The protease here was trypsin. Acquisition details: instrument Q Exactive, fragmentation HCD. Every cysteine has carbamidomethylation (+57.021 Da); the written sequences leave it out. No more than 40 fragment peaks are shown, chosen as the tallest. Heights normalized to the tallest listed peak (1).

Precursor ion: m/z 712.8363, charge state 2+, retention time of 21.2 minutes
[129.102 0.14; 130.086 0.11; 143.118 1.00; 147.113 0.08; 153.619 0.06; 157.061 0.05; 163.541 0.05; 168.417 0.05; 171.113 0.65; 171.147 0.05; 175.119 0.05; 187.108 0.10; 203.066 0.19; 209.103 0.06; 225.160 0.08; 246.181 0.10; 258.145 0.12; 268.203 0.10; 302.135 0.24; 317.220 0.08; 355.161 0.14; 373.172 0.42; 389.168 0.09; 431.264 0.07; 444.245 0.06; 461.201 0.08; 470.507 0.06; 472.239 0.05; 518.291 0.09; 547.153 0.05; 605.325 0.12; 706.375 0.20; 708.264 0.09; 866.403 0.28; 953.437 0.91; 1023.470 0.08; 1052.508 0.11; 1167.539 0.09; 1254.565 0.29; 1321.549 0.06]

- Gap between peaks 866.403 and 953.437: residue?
  The gap equals 87.034 and corresponds to serine (S), which has a residue mass of 87.032.

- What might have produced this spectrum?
  AVSDVSCTSSNAVK
Reliability: secure

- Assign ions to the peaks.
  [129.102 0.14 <y1-18>; 130.086 0.11 <y1-17>; 143.118 1.00 <a2>; 147.113 0.08 <y1>; 153.619 0.06 <unknown>; 157.061 0.05 <unknown>; 163.541 0.05 <unknown>; 168.417 0.05 <unknown>; 171.113 0.65 <b2>; 171.147 0.05 <unknown>; 175.119 0.05 <unknown>; 187.108 0.10 <int VS>; 203.066 0.19 <int SD>; 209.103 0.06 <unknown>; 225.160 0.08 <unknown>; 246.181 0.10 <y2>; 258.145 0.12 <b3>; 268.203 0.10 <unknown>; 302.135 0.24 <int VSD>; 317.220 0.08 <y3>; 355.161 0.14 <b4-18>; 373.172 0.42 <b4>; 389.168 0.09 <int SDVS>; 431.264 0.07 <y4>; 444.245 0.06 <a5>; 461.201 0.08 <unknown>; 470.507 0.06 <unknown>; 472.239 0.05 <b5>; 518.291 0.09 <y5>; 547.153 0.05 <unknown>; 605.325 0.12 <y6>; 706.375 0.20 <y7>; 708.264 0.09 <unknown>; 866.403 0.28 <y8>; 953.437 0.91 <y9>; 1023.470 0.08 <unknown>; 1052.508 0.11 <y10>; 1167.539 0.09 <y11>; 1254.565 0.29 <y12>; 1321.549 0.06 <unknown>]

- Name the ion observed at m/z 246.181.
  m/z 246.181 = y2; the last 2 residues (VK), charge 1+.

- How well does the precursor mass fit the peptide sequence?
  The calculated m/z equals 712.8379; accordingly, the error equals -2.3 ppm.

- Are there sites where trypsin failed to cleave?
  None present.